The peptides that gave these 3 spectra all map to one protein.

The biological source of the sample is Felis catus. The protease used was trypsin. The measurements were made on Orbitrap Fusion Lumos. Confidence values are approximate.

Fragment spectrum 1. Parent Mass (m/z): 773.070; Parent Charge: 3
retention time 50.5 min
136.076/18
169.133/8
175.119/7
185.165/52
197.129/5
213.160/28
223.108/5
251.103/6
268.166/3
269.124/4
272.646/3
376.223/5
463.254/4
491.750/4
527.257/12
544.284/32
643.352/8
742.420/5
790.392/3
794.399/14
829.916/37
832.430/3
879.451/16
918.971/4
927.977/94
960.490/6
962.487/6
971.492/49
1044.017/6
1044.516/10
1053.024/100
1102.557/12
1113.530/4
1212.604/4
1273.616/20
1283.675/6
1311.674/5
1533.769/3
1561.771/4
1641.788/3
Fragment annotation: {"136.076": "immonium Y", "169.133": "int(PV-CO)", "175.119": "y1", "185.165": "a2", "197.129": "int(PV)", "213.160": "b2", "223.108": "int(YS-CO)", "251.103": "int(YS)", "268.166": "int(PVA)", "269.124": "int(PGN)", "272.646": "y5²⁺", "376.223": "b3", "463.254": "b4", "527.257": "y5-NH3", "544.284": "y5", "643.352": "y6", "742.420": "y7", "794.399": "y15²⁺", "829.916": "y16²⁺", "879.451": "y17²⁺", "918.971": "y18-H2O²⁺", "927.977": "y18²⁺", "960.490": "y9", "962.487": "y19-H2O²⁺", "971.492": "y19²⁺", "1044.017": "y20-H2O²⁺", "1044.516": "y20-NH3²⁺", "1053.024": "y20²⁺", "1102.557": "y21²⁺", "1273.616": "y12", "1641.788": "y16-NH3"}
Proposed sequence: IVYSPVAGTRPSESMVVPGNTR (0.99)

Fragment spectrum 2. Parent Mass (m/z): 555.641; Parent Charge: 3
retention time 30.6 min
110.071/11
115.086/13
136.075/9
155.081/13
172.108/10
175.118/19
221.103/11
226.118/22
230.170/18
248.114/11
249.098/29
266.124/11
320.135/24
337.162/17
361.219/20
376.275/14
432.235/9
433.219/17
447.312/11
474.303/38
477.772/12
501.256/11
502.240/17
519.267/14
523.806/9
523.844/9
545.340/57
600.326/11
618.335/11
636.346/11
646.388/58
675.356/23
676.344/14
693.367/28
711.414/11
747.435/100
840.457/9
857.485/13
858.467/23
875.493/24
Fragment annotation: {"110.071": "immonium H", "155.081": "int(GP)", "172.108": "y3-H2O²⁺", "175.118": "y1", "226.118": "int(PQ)", "248.114": "b2-H2O", "249.098": "b2-NH3", "266.124": "b2", "320.135": "b3-NH3", "337.162": "b3", "361.219": "y3", "432.235": "b4-H2O", "433.219": "b4-NH3", "474.303": "y4", "477.772": "y9-H2O²⁺", "501.256": "b10-H2O²⁺", "519.267": "b5-H2O", "545.340": "y5", "618.335": "b6-H2O", "636.346": "b6", "646.388": "y6", "675.356": "b7-H2O", "676.344": "b7-NH3", "693.367": "b7", "747.435": "y7", "857.485": "y8-H2O", "858.467": "y8-NH3", "875.493": "y8"}
Proposed sequence: QHALSVGPQTTALSVR (0.99)

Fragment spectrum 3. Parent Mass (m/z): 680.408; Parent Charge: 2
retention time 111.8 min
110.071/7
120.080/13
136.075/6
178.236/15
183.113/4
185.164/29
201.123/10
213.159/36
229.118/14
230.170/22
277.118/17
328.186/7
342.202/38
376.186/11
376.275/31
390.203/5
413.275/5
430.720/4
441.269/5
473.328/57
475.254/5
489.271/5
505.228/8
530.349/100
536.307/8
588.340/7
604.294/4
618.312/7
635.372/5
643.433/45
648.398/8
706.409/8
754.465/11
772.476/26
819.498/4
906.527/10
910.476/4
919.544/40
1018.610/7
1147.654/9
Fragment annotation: {"120.080": "immonium F", "185.164": "a2", "201.123": "int(VE-CO)", "213.159": "b2", "229.118": "int(VE)", "230.170": "intact tag", "277.118": "int(FE)", "328.186": "int(VEV)", "342.202": "b3", "376.186": "int(EVF)", "376.275": "y1", "390.203": "int(FEI)", "413.275": "a4", "441.269": "b4", "473.328": "y2", "475.254": "int(VEVF)", "489.271": "int(VFEI)", "505.228": "int(EVFE)", "530.349": "y3", "588.340": "b5", "643.433": "y4", "754.465": "y5-H2O", "772.476": "y5", "919.544": "y6", "1018.610": "y7", "1147.654": "y8"}
Proposed sequence: IVEVFEIGPK[+229.1629] (0.99)

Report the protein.
Collagen type XII alpha 1 chain (COL12A1, A0ABI7XGY5).